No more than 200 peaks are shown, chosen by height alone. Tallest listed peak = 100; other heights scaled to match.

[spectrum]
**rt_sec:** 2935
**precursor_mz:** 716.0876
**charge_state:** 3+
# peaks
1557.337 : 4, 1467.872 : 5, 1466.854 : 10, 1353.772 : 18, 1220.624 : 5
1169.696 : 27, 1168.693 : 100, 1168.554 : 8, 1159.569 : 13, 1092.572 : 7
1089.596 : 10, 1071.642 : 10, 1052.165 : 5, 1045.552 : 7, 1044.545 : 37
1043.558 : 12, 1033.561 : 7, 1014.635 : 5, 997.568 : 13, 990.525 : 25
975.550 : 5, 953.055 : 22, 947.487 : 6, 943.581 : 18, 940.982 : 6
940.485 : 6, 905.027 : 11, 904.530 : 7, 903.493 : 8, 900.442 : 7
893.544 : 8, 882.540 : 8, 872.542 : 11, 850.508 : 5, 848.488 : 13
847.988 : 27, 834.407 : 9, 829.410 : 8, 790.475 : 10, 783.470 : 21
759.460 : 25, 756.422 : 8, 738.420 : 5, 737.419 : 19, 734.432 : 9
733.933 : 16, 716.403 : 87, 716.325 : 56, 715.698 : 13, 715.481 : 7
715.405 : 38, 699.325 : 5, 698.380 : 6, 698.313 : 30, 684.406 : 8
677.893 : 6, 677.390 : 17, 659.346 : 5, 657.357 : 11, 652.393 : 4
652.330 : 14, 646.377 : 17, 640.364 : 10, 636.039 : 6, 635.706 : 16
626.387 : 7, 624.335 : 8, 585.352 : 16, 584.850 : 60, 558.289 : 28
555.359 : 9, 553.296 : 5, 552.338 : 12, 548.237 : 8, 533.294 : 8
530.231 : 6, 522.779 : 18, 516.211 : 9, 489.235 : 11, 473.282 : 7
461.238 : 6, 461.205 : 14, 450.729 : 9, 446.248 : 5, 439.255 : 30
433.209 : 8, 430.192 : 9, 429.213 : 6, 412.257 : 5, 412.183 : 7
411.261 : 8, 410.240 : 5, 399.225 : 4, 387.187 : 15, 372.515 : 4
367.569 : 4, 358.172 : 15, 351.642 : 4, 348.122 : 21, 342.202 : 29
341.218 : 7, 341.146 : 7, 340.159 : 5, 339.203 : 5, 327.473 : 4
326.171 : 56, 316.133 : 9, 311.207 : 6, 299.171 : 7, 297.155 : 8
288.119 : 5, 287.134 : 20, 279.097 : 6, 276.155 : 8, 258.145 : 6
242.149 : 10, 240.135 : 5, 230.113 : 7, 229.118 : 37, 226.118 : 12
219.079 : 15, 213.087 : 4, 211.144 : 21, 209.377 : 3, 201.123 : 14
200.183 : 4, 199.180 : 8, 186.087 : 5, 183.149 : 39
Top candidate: AGLPIDILGQPGAAIILKEEK (prob. 99%)
Modifications: none
Theoretical neutral mass: 2145.2409 Da
Precursor mass error: +0.0 ppm
Bond coverage: 15 of 20
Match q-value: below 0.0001
Organism: Chaetomium thermophilum
Order taken from the database: A1-L3, G12-A13, K18-E19, E20-K21
Identified fragments:
226.118  PGA internal
242.149  b3
258.145  y2-H2O
276.155  y2
297.155  PGAA internal
299.171  LGQ internal
311.207  a4
326.171  PID internal
339.203  b4
340.159  GQPG internal
342.202  IDI internal
387.187  y3-H2O
399.225  DILG internal
410.240  PGAAI internal
412.257  ILGQ internal
439.255  LPID internal
533.294  y4
552.338  PIDIL internal
584.850  y11^2
585.352  y11^2 13C
635.706  y18^3
636.039  y18^3 13C
640.364  y12-NH3^2
646.377  y5
677.390  y13^2
677.893  y13^2 13C
733.933  y14^2
734.432  y14^2 13C
759.460  y6
790.475  y15^2
847.988  y16^2
848.488  y16^2 13C
850.508  b9
872.542  y7
904.530  y17^2
905.027  y17^2 13C
943.581  y8
953.055  y18^2
1071.642  y10
1168.693  y11
1169.696  y11 13C
1353.772  y13
1466.854  y14

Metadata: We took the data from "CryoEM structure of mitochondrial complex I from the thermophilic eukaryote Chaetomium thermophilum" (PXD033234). In terms of species, the sample is from Thermochaetoides thermophila. Digestion was done with trypsin. Instrument used: Orbitrap Fusion Lumos. Fragmentation used: HCD.